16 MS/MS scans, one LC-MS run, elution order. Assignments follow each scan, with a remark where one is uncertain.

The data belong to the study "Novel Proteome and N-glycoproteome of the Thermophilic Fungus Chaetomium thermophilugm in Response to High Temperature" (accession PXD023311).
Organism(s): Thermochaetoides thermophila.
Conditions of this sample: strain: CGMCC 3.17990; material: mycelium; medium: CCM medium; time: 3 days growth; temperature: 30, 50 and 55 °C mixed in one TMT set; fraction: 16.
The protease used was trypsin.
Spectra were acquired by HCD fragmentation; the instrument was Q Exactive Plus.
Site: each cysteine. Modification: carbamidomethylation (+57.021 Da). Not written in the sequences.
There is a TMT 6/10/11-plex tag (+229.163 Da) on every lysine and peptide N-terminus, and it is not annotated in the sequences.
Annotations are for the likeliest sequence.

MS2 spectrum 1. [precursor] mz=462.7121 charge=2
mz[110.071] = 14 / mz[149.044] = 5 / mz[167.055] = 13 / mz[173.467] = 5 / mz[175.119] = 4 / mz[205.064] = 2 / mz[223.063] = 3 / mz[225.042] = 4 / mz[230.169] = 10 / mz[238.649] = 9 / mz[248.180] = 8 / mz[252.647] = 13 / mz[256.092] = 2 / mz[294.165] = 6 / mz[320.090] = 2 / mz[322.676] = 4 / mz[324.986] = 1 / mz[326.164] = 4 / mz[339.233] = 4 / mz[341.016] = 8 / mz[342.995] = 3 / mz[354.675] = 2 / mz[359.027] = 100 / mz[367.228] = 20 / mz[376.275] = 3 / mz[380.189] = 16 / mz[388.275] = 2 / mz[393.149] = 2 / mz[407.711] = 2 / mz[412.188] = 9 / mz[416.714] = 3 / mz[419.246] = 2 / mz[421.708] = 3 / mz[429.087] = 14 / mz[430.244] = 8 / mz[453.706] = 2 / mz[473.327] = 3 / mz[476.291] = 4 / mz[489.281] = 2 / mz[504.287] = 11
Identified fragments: no ion series assigned
Best hit: no confident match
Observed mass: 923.410 Da

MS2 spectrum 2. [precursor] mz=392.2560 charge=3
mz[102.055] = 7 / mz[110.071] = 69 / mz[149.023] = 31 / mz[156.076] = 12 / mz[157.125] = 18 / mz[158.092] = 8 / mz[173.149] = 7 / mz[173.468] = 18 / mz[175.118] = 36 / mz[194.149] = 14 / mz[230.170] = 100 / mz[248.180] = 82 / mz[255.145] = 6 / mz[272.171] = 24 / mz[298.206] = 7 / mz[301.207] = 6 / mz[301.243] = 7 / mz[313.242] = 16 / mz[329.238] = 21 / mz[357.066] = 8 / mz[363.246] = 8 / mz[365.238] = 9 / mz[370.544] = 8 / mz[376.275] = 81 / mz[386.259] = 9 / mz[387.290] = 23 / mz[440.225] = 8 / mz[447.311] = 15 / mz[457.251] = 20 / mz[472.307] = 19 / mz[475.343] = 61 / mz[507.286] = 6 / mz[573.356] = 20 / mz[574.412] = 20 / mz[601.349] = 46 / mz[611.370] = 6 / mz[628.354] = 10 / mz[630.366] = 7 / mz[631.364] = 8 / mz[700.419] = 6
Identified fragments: y1 +K (376.28) | y2 +V (475.34) | y3 +V (574.41) | b1 +V (329.24) | b4 +TNG (601.35) | b5 +V (700.42) | a1 (301.24) | a4 (573.36) | whole tag (230.17)
Best hit: VTNGVVK
ID confidence: toss-up, 60%
Alternatives: nothing close
Observed mass: 1173.746 Da

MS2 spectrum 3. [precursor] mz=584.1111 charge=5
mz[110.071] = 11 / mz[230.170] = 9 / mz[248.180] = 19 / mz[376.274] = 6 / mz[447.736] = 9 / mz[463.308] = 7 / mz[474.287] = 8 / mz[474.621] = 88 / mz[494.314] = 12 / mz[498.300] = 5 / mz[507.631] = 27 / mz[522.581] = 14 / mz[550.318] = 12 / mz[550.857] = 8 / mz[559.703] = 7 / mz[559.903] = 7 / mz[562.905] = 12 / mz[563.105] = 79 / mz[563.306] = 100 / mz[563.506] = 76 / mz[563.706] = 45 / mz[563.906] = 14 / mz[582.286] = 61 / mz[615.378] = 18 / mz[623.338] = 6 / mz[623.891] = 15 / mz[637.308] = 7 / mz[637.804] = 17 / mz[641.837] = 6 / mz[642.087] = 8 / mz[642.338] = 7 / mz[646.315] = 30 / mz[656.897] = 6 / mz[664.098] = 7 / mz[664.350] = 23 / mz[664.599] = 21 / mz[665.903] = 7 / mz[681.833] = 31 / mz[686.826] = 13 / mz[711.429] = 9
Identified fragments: no ion series assigned
Best hit: unidentified
Observed mass: 2915.519 Da

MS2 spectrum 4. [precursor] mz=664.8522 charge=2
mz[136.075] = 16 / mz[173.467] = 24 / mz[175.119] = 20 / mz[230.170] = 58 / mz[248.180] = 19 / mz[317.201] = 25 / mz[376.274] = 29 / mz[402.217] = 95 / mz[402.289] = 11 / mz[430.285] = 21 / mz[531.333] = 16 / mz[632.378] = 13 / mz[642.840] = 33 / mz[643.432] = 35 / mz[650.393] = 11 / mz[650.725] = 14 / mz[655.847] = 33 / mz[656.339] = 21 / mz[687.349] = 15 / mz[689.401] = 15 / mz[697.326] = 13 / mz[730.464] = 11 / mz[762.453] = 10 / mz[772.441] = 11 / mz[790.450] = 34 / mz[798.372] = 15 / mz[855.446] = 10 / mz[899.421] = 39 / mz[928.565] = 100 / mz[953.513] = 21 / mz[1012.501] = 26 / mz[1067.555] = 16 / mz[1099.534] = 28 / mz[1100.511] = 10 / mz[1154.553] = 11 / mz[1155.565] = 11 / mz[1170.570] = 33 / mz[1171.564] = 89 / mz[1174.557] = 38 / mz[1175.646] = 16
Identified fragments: y1 +R (175.12) | y6 (798.37) | y7 +T (899.42) | b2 +TV (430.29) | b3 +T (531.33) | b7 (1067.56) | a2 (402.29) | precursor-H2O++ (655.85) | precursor-NH3++ (656.34) | immonium Y (136.08) | whole tag (230.17)
Best hit: TVTEFYPSR
ID confidence: long shot, 35%
Alternatives: nothing close
Observed mass: 1327.690 Da
Likely also present: GDPTSPAVK (2+, m/z 665.39): y1 (376.27) | b2 (402.22) | y4 (643.43) | b5 (687.35) | y5 (730.46) | y7 (928.57)

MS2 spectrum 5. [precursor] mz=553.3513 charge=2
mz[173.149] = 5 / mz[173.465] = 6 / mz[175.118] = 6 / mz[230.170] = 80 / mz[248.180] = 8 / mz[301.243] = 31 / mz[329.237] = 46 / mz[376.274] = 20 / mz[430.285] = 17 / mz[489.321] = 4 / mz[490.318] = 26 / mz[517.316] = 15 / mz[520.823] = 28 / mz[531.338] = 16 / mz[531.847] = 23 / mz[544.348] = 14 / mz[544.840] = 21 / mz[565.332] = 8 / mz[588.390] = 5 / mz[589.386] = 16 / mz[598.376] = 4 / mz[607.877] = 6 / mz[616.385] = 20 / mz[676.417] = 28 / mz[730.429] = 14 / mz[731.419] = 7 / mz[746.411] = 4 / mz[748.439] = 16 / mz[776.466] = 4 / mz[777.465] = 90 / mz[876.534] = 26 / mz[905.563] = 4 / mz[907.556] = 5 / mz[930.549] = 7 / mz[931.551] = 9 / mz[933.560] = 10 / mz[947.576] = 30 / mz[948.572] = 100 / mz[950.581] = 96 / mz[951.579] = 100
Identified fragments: no ion series assigned
Best hit: no confident match
Observed mass: 1104.688 Da

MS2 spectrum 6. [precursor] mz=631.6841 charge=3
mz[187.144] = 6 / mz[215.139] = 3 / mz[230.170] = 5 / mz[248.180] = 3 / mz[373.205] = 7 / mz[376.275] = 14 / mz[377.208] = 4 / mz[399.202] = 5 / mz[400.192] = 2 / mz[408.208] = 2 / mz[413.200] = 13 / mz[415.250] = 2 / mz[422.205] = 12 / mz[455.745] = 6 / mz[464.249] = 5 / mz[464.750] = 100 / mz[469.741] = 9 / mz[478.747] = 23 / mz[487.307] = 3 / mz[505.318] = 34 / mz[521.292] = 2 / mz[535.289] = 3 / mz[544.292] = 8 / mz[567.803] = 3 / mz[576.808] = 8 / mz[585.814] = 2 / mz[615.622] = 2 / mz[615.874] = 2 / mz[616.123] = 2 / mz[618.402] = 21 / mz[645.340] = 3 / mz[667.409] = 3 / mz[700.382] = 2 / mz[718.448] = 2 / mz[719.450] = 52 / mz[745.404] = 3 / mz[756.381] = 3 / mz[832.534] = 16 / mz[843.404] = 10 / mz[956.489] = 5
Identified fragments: no ion series assigned
Best hit: unknown
Observed mass: 1892.030 Da

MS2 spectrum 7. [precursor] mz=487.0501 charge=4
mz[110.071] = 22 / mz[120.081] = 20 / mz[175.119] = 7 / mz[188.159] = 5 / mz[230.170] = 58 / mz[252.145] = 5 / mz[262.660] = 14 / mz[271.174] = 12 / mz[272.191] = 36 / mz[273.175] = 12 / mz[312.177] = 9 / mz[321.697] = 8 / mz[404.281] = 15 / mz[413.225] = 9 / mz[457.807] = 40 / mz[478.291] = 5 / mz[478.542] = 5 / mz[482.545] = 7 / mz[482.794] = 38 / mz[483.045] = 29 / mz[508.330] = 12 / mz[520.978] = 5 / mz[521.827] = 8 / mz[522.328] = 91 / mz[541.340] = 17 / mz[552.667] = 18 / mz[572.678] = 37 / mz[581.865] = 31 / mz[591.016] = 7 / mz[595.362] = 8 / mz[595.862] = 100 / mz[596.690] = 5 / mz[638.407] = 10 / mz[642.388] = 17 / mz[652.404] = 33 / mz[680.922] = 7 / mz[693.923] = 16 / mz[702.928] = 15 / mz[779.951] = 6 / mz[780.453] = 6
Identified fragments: no ion series assigned
Best hit: no peptide assigned
Observed mass: 1944.171 Da

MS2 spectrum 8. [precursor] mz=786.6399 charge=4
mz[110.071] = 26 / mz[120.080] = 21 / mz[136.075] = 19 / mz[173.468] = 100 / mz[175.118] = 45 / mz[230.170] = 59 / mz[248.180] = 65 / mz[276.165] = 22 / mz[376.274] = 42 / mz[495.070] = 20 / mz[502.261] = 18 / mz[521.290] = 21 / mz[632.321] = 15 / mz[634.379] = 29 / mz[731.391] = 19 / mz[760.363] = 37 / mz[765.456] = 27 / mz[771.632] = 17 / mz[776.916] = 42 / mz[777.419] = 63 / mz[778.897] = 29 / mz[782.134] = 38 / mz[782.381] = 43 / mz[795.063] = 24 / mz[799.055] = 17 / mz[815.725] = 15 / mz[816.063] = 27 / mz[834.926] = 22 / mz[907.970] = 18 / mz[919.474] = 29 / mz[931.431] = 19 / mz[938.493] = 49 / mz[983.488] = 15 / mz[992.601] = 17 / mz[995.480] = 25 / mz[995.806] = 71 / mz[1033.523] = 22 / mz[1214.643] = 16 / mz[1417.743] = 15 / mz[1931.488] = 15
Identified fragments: no ion series assigned
Best hit: not identified
Observed mass: 3142.530 Da

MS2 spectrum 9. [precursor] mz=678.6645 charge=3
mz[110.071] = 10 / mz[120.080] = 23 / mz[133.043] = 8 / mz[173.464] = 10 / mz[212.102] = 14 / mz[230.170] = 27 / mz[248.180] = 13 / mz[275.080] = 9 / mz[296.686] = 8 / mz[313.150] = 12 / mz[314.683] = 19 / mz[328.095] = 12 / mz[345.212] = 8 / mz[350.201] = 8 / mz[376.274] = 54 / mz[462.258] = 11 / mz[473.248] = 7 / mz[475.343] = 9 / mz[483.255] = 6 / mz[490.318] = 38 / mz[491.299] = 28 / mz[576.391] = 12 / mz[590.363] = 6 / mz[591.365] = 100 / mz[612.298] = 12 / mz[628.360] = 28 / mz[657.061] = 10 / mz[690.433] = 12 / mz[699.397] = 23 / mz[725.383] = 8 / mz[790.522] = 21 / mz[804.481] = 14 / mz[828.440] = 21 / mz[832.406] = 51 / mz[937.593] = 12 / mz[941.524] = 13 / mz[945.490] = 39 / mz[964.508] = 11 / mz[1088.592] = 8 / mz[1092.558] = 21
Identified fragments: no ion series assigned
Best hit: unassigned
Observed mass: 2032.972 Da
Seems to contain ions of: TMPGSEIFLEAHDK (3+, m/z 678.36): y1 (376.27) | b2 (462.26) | y2 (491.30) | y3 (628.36) | y4 (699.40) | y5 (828.44) | b6 (832.41) | y6 (941.52) | b7 (945.49) | y7 (1088.59) | b8 (1092.56)

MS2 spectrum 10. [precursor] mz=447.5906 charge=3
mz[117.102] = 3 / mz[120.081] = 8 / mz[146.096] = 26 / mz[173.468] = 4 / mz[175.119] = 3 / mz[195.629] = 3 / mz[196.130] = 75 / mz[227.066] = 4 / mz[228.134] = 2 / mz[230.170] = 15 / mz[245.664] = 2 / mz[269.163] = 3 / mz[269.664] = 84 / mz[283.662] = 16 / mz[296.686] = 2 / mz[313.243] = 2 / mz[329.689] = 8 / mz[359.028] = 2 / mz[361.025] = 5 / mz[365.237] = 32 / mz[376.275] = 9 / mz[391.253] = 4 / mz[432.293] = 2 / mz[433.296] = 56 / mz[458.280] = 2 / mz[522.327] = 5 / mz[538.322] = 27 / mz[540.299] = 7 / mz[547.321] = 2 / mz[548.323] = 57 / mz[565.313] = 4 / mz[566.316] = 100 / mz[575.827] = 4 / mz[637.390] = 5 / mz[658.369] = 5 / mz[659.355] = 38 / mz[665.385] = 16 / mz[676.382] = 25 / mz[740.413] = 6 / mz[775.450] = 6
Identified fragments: no ion series assigned
Best hit: no reliable match
Observed mass: 1339.750 Da

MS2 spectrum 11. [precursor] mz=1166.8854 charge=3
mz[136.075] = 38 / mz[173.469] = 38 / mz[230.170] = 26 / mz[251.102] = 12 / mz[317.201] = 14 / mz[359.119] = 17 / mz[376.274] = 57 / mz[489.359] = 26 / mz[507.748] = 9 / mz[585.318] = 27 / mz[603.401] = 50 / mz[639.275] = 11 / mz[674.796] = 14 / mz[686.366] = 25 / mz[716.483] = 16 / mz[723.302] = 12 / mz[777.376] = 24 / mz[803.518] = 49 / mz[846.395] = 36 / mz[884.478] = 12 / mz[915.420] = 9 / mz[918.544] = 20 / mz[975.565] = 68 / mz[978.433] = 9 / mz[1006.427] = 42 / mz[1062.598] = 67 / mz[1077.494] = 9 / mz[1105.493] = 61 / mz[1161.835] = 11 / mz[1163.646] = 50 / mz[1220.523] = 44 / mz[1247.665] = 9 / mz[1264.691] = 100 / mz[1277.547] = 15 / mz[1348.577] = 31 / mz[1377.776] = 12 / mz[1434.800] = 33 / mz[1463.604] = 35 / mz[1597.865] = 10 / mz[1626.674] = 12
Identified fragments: no ion series assigned
Best hit: no peptide assigned
Observed mass: 3497.634 Da

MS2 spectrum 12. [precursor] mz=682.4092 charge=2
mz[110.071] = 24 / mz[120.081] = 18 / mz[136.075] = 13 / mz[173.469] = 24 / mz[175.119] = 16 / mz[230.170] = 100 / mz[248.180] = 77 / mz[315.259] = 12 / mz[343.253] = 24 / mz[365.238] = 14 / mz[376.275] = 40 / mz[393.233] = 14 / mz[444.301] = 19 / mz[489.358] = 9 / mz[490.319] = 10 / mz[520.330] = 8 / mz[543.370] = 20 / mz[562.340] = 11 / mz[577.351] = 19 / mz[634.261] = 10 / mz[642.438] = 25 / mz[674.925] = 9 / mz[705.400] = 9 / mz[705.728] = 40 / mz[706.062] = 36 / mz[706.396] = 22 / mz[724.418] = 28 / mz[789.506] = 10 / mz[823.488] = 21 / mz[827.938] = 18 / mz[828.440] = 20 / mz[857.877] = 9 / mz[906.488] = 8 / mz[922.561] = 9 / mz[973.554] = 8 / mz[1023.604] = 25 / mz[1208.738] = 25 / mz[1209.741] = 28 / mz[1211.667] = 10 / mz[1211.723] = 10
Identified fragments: no ion series assigned
Best hit: none found
Observed mass: 1362.804 Da

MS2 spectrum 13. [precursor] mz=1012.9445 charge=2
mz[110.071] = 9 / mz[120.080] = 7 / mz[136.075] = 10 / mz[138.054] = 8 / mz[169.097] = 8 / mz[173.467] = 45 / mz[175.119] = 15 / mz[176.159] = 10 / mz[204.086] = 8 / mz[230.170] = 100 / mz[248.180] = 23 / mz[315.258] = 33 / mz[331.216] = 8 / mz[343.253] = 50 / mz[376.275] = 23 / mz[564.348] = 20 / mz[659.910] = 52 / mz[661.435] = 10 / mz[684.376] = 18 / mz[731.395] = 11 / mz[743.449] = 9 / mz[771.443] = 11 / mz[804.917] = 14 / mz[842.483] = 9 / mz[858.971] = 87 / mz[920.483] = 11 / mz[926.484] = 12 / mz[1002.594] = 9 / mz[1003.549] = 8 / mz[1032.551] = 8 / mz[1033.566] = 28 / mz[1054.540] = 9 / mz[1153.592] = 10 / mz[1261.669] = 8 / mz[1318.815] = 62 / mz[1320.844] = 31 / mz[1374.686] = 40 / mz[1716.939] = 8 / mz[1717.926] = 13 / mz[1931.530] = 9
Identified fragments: no ion series assigned
Best hit: no reliable match
Observed mass: 2023.874 Da

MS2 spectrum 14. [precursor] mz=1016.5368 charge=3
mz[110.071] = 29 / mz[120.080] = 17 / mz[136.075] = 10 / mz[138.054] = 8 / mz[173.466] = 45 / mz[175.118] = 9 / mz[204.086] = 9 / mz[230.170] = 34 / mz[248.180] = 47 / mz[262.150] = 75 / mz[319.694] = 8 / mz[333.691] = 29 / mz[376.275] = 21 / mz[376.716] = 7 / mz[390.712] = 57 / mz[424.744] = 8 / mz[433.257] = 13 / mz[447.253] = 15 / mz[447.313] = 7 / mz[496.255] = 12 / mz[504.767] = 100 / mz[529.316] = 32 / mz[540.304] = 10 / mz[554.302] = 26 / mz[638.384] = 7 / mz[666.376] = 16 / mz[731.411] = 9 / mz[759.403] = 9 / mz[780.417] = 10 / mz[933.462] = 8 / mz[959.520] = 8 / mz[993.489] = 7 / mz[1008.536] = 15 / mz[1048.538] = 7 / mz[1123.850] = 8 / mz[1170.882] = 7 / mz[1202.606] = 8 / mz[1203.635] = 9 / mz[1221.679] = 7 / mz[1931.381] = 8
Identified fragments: no ion series assigned
Best hit: unidentified
Observed mass: 3046.589 Da

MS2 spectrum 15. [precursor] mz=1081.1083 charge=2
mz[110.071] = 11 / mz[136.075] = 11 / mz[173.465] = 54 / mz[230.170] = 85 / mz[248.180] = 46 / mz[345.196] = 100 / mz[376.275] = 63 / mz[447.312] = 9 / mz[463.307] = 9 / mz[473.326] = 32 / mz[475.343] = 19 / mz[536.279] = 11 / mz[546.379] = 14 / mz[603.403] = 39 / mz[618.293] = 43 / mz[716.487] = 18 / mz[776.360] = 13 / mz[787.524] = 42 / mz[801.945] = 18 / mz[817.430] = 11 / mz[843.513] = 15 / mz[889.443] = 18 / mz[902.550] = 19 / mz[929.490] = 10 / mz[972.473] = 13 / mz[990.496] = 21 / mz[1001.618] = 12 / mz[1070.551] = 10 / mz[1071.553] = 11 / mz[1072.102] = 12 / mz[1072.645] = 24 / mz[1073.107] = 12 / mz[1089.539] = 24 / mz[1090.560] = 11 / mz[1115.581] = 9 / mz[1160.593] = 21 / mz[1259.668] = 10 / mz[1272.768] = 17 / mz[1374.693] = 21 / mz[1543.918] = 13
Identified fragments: y1 +K (376.28) | y2 +V (475.34) | y3 +A (546.38) | y4 +G (603.40) | y5 +I (716.49) | y6 +A (787.52) | y7 +D (902.55) | y8 +V (1001.62) | y9 +A (1072.65) | y11 +TV (1272.77) | y14 +GTL (1543.92) | b8-NH3 (972.47) | b9-NH3 (1071.55) | precursor-NH3++ (1072.10) | whole tag (230.17)
Best hit: NGTDGTLTVAVDAIGAVK as its M+1 isotope
ID confidence: very likely, 90%
Alternatives: nothing close
Formula: C88[13C]8H164N22[15N]2O31 | Observed mass: 2160.202 Da (M+1 peak)

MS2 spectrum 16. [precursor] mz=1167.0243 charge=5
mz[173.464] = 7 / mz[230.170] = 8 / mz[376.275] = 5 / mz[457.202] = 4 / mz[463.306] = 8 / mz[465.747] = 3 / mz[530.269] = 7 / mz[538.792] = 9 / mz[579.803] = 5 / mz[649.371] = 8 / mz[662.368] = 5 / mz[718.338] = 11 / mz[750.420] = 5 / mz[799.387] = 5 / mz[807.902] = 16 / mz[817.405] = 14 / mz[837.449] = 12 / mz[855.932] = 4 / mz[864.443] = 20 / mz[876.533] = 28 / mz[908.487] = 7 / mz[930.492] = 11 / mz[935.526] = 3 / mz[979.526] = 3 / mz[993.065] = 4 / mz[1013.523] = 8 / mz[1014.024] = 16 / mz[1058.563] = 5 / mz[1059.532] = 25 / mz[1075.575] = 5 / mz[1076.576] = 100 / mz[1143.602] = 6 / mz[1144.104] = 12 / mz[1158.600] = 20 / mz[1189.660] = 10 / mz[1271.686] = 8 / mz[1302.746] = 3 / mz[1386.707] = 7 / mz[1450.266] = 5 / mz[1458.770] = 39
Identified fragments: no ion series assigned
Best hit: no peptide assigned
Observed mass: 5830.085 Da